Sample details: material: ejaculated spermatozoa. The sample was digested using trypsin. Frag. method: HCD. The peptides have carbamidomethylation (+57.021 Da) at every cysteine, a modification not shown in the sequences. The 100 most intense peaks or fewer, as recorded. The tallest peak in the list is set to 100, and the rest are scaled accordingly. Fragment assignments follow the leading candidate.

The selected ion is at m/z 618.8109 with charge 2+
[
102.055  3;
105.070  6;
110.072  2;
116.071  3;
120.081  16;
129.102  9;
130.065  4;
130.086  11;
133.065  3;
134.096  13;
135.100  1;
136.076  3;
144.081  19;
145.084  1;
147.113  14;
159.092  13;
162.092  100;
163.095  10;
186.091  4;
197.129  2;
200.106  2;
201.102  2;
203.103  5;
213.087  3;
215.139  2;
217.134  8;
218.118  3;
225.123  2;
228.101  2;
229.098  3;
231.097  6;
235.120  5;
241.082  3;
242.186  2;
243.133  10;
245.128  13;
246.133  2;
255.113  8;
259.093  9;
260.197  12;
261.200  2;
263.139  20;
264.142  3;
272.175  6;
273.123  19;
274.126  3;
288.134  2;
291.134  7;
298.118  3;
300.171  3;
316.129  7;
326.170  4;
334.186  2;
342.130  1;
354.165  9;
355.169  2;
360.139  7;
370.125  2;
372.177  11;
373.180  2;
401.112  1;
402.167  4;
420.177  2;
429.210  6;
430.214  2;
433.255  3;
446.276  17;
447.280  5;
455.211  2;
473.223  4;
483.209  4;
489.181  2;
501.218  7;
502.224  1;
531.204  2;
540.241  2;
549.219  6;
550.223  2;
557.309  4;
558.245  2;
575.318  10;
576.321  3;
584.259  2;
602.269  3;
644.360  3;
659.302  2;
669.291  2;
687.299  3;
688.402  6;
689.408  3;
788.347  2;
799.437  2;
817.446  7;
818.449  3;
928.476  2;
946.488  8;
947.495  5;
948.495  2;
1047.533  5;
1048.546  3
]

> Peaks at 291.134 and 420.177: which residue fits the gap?
The spacing comes out at 129.043. That corresponds to glutamate (E), residue mass 129.043.

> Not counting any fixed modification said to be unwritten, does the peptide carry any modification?
Yes, the peptide is modified: acetylation on the N-terminus.

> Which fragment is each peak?
y1 (147.113); y2 (260.197); y3 (446.276); y4 (575.318); y5 (688.402); y6 (817.446); y7 (946.488); y8 (1047.533); b2 (291.134); b3 (420.177); b4 (549.219); y1-H2O (129.102); y1-NH3 (130.086); y2-H2O (242.186); y4-H2O (557.309); y6-H2O (799.437); y7-H2O (928.476); b2-H2O (273.123); b3-H2O (402.167); b4-H2O (531.204); a1 (162.092); a2 (263.139); int TE-CO (203.103); int TE-H2O (213.087); int EI-CO (215.139); int EI-H2O (225.123); int TE (231.097); int EE-H2O (241.082); int EI (243.133); int EE (259.093); int WL-CO (272.175); int EW-CO (288.134); int EW-H2O (298.118); int WL (300.171); int EW (316.129); int TEE-H2O (342.130); int EEI-H2O (354.165); int TEE (360.139); int EEI (372.177); int IEW (429.210); int TEEI (473.223); int EEIE (501.218); imm E (102.055); imm F (120.081); imm W (159.092); a1+i (163.095); y2+i (261.200); a2+i (264.142); b2-H2O+i (274.126); int EEI-H2O+i (355.169); int EEI+i (373.180); int IEW+i (430.214); y3+i (447.280); int EEIE+i (502.224); b4+i (550.223); y4+i (576.321); y5+i (689.408); y6+i (818.449); y7+i (947.495); y7+2i (948.495); y8+i (1048.546)

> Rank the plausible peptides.
(ac)-FTEEIEWLK
Estimated confidence: confident

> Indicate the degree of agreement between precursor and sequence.
Since the calculated m/z is 618.8110, the error works out to -0.1 ppm.

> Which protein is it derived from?
Ropporin-1A (ROPN1, Q9HAT0), residues 113 to 121; it is shared, with other genes numbering 1.